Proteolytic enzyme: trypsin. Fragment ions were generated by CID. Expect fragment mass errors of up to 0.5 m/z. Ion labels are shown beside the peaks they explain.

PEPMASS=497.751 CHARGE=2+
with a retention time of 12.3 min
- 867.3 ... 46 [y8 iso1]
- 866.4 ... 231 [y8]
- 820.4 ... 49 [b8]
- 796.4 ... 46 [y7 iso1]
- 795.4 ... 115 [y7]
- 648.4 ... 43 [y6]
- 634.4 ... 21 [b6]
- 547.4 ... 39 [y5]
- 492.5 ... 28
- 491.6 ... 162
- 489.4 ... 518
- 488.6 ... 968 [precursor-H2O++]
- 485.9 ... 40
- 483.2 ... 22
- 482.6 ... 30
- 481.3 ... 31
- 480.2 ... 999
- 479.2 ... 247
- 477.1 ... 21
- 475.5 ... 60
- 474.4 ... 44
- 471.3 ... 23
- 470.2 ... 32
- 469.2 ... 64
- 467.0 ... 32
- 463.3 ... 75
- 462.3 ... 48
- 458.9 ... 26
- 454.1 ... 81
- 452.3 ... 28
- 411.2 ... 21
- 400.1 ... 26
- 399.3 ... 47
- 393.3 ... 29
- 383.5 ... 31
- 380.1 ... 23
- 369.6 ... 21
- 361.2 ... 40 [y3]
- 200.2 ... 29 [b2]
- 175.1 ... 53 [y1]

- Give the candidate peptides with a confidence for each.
  KAFTGEADR
Posterior probability: 99%

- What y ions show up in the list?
  y1, y3, y5, y6, y7 and y8.